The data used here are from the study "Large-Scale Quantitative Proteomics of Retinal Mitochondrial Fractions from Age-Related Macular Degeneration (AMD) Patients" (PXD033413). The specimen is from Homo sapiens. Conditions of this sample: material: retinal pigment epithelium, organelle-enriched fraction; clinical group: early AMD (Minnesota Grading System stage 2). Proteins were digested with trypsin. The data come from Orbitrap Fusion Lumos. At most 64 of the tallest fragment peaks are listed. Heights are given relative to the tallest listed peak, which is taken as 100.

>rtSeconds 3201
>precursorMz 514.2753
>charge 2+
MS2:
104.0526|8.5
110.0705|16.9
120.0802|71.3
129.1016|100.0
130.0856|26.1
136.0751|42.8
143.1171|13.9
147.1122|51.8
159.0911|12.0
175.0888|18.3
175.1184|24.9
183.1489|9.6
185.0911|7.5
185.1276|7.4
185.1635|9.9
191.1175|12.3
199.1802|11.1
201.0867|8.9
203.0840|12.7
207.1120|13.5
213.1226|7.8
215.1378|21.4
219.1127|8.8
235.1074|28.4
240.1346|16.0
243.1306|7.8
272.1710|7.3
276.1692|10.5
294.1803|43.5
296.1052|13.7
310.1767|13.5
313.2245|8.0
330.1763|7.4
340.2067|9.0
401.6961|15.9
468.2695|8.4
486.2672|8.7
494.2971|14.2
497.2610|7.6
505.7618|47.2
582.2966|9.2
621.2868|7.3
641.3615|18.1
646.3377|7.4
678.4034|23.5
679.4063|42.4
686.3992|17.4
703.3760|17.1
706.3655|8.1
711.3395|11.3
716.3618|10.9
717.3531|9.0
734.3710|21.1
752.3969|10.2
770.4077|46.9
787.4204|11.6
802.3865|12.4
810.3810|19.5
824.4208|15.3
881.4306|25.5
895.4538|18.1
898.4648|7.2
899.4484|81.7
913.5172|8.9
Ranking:
- KEEFSLFK, probability 0.99
Mods: none | Chemical formula: C49H74N10O14 | Calculated monoisotopic mass: 1026.5386 Da | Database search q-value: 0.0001 | Protein: Metal transporter CNNM3 (CNNM3, Q8NE01) | Residues: 475-482
Ion assignments:
| m/z | ion |
|---|---|
| 147.1122 | y1 +K |
| 294.1803 | y2 +F |
| 494.2971 | y4 +SL |
| 641.3615 | y5 +F |
| 770.4077 | y6 +E |
| 899.4484 | y7 +E |
| 621.2868 | b5 |
| 734.3710 | b6 +L |
| 881.4306 | b7 +F |
| 129.1016 | y1-H2O |
| 130.0856 | y1-NH3 |
| 276.1692 | y2-H2O |
| 752.3969 | y6-H2O |
| 240.1346 | b2-H2O |
| 716.3618 | b6-H2O |
| 505.7618 | parent-NH3++ |
| 207.1120 | internal-FS-CO |
| 235.1074 | internal-FS |
| 120.0802 | immonium F |